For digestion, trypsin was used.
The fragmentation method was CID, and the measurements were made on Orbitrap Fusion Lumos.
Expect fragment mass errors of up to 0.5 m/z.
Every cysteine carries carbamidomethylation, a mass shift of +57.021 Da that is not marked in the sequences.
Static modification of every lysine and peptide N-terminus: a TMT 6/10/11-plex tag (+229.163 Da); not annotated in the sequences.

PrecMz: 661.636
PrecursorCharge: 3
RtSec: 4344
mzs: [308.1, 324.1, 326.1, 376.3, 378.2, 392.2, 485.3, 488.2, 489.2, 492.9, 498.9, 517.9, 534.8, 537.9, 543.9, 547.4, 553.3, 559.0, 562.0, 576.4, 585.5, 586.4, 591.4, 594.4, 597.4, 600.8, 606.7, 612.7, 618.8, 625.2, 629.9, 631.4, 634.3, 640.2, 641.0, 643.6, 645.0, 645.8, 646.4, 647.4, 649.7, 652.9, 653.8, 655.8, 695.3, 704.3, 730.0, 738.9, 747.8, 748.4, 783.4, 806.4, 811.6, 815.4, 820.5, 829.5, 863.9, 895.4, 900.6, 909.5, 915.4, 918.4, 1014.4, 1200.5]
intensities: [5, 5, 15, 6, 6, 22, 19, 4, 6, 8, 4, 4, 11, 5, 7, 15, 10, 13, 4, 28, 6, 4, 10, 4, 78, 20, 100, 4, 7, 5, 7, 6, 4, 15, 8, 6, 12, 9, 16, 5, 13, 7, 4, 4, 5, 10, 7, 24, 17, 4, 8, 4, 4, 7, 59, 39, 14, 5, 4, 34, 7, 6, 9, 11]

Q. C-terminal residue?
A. F, phenylalanine.

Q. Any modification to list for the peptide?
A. No.

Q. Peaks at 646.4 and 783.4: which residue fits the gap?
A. That is a gap of 137.0, so it matches histidine (H) (residue mass 137.1).

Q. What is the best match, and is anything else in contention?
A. EESAHWVTHTSYCF - very high

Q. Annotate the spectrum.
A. 606.7 -> b13³⁺; 820.5 -> b12-H2O²⁺; 829.5 -> b12²⁺; 909.5 -> b13²⁺; 576.4 -> y4 or b8-H2O²⁺; 738.9 -> b11-H2O²⁺; 392.2 -> b5²⁺; 600.8 -> y9²⁺; 485.3 -> b6²⁺; 747.8 -> b11²⁺; 646.4 -> b4; 547.4 -> a3; 326.1 -> y2; 645.0 -> b9-H2O²⁺; 534.8 -> b7²⁺; 1200.5 -> y9; 553.3 -> b12³⁺; 704.3 -> b10²⁺; 1014.4 -> y8; 783.4 -> b5; 915.4 -> y7; 585.5 -> b8²⁺; 489.2 -> y3; 647.4 -> b4 M+1; 308.1 -> y2-H2O; 488.2 -> b2; 655.8 -> prec-H2O³⁺